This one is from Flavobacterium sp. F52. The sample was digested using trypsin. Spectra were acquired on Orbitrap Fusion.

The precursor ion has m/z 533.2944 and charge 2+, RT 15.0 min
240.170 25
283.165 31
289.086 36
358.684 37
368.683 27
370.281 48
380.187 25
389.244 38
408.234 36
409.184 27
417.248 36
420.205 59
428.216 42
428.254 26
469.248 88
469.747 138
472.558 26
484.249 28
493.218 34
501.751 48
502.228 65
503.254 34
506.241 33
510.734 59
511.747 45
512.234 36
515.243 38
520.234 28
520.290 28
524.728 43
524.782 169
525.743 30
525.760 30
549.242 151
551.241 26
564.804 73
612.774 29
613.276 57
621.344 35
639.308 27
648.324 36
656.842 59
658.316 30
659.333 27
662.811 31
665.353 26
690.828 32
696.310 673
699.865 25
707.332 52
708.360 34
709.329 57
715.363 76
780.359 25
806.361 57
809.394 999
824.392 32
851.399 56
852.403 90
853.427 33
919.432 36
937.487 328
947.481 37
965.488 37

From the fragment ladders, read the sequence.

Converting the precursor at m/z 533.2944 (2+) to neutral mass gives 1064.574 Da.

From the C-terminus, the y series, with water plus one proton (19.018) as its origin:
y(n) 420.205: +401.187 = a stretch that the mass alone does not identify
y(n) 549.242: +129.037 = E
y(n) 696.310: +147.068 = F
y(n) 809.394: +113.084 = L/I
y(n) 937.487: +128.093 = K
Step from the final y ion to the whole peptide (MH+): 128.09 = K

From these steps alone: KKLFE(401.187 Da). L = Leu or Ile.

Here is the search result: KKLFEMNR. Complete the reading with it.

Gap 401.187 -> MNR (401.185)
Total: 1064.580 Da calculated, 1064.574 Da from the precursor.

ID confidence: confident
Peaks accounted for: y6 = 809.394; y5 = 696.310; y7 = 937.487; precursor-NH3++ = 524.782; y4 = 549.242; y7++ = 469.248; y3 = 420.205; b3 = 370.281; b2-NH3 = 240.170